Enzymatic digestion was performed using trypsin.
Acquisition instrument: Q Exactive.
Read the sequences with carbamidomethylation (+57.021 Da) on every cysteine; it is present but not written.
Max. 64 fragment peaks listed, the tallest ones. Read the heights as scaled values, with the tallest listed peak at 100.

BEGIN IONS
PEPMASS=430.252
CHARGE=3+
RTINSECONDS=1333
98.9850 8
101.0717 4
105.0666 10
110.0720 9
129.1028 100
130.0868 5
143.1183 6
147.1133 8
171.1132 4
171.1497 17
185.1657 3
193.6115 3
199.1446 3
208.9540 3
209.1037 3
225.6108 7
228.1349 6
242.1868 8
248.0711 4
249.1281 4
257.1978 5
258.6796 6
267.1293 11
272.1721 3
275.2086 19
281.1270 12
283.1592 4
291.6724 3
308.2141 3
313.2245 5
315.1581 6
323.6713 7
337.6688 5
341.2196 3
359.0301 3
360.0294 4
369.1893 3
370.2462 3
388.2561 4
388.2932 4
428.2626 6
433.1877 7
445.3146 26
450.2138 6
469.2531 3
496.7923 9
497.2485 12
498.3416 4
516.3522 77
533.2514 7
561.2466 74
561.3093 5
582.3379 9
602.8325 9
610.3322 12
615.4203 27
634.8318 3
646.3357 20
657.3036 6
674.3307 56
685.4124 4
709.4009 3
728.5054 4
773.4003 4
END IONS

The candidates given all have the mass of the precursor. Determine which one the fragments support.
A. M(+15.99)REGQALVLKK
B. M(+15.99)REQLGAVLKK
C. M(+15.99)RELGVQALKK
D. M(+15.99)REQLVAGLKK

Choice D (M(+15.99)REQLVAGLKK).

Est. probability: 99%
Peak labels:
m/z 147.1133: y1
m/z 275.2086: y2
m/z 388.2932: y3
m/z 445.3146: y4
m/z 516.3522: y5
m/z 258.6796: y5^2
m/z 615.4203: y6
m/z 308.2141: y6^2
m/z 728.5054: y7
m/z 433.1877: b3
m/z 561.2466: b4
m/z 281.1270: b4^2
m/z 674.3307: b5
m/z 337.6688: b5^2
m/z 773.4003: b6
m/z 129.1028: y1-H2O
m/z 130.0868: y1-NH3
m/z 257.1978: y2-H2O
m/z 369.1893: b3-CH4SO
m/z 497.2485: b4-CH4SO
m/z 610.3322: b5-CH4SO
m/z 657.3036: b5-NH3
m/z 709.4009: b6-CH4SO
m/z 533.2514: a4
m/z 646.3357: a5
m/z 143.1183: internal-VA-CO
m/z 171.1132: internal-VA
m/z 228.1349: internal-VAG
m/z 242.1868: internal-LK
m/z 341.2196: internal-QLV
m/z 370.2462: internal-AGLK
m/z 101.0717: immonium Q